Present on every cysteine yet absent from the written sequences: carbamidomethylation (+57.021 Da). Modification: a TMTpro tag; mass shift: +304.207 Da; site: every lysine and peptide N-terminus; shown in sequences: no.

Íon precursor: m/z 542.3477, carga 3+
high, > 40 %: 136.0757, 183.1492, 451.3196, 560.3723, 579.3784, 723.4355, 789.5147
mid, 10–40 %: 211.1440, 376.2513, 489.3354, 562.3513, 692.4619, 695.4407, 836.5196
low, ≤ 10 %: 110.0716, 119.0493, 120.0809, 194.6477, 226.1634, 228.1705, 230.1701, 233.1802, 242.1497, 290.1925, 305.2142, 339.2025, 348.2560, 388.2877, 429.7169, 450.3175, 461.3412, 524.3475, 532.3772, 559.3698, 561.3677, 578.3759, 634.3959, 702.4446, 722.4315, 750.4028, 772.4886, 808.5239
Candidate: ALAYIPLQK
Reliability: 99%
Other candidates: -
Molecular formula: C65[13C]14H131N13[15N]4O18
Mass error: +0.2 ppm
Source protein: Peptide-N(4)-(N-acetyl-beta-glucosaminyl)asparagine amidase (NGLY1, A0A9F2QV16)
Location: 182-190
Protein's organism: Python bivittatus
Observed mass: 1624.021 Da
Stretches of unproven order: none
Peaks accounted for:
m/z 136.0757: Y immonium
m/z 183.1492: IP-CO internal
m/z 211.1440: IP internal
m/z 226.1634: y_1(2+)
m/z 242.1497: LQ internal
m/z 290.1925: y_2(2+)
m/z 305.2142: tag ion
m/z 339.2025: PLQ internal
m/z 348.2560: a_1
m/z 376.2513: b_1
m/z 451.3196: y_1
m/z 461.3412: a_2
m/z 489.3354: b_2
m/z 532.3772: a_3
m/z 560.3723: b_3
m/z 561.3677: y_2-H2O
m/z 562.3513: y_2-NH3
m/z 579.3784: y_2
m/z 692.4619: y_3
m/z 695.4407: a_4
m/z 723.4355: b_4
m/z 772.4886: y_4-NH3
m/z 789.5147: y_4
m/z 808.5239: a_5
m/z 836.5196: b_5

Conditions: The sample was obtained from Python bivittatus. The enzyme used for digestion was trypsin. Instrument = Q Exactive HF-X. Processing: isotope clusters collapsed and converted to charge 1; other peaks left as measured.